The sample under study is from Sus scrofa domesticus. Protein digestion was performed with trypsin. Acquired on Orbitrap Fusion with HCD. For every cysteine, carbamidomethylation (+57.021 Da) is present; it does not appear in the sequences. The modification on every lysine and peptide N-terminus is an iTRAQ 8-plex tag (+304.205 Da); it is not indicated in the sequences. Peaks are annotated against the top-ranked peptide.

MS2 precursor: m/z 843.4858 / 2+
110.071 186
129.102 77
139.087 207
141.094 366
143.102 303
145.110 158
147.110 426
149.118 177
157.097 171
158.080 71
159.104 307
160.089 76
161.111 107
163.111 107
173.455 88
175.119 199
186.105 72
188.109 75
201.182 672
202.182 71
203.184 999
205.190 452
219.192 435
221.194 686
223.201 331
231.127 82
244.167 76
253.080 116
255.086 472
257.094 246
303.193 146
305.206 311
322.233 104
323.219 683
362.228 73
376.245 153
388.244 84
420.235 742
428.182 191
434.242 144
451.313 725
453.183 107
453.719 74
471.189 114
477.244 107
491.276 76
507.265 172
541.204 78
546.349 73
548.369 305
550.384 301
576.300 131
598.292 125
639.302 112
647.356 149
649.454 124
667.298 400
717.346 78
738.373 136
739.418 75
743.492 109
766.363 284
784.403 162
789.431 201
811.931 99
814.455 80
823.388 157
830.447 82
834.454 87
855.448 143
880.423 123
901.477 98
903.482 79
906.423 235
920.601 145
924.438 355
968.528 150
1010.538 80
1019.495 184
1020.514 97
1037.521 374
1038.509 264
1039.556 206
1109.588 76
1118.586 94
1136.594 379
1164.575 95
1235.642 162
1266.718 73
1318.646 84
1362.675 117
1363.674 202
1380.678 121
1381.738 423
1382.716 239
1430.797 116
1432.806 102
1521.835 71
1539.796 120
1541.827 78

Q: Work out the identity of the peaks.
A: 451.313 y1 +K, 550.384 y2 +V, 649.454 y3 +V, 920.601 y6 +GTL, 1266.718 y9 +SCV, 420.235 b1 +D, 507.265 b2 +S, 667.298 b3 +C, 766.363 b4 +V, 823.388 b5 +G, 924.438 b6 +T, 1037.521 b7 +L, 1136.594 b8 +V, 1235.642 b9 +V, 906.423 b6-H2O, 1019.495 b7-H2O, 1118.586 b8-H2O, 639.302 a3, 738.373 a4

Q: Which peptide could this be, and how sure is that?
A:
1. DSCVGTLVVK	0.99